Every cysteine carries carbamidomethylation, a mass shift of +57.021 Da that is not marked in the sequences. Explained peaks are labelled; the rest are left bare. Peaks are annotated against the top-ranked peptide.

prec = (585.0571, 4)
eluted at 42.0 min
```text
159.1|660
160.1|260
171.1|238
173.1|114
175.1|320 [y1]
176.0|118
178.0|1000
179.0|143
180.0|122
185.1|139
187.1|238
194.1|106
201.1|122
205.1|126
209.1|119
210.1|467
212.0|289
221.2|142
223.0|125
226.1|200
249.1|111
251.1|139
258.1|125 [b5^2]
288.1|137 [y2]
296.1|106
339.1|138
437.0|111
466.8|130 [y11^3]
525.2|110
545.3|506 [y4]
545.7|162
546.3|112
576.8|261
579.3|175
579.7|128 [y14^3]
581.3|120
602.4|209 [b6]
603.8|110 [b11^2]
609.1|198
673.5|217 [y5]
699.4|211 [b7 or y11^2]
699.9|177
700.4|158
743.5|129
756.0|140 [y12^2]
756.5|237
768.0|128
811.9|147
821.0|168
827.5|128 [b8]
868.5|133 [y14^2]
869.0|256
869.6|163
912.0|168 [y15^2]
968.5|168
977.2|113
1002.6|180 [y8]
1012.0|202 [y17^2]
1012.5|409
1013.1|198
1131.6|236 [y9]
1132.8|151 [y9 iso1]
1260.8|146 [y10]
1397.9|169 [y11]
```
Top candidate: KSVAESPQLHEEESLKEQLR (prob. 99%)
Precursor error: +0.9 ppm; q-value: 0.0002; Neutral mass: 2336.199 Da

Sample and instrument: Digestion protease: trypsin. Precursors were fragmented using HCD. Fragments were measured at unit resolution, so match them within 0.5 m/z.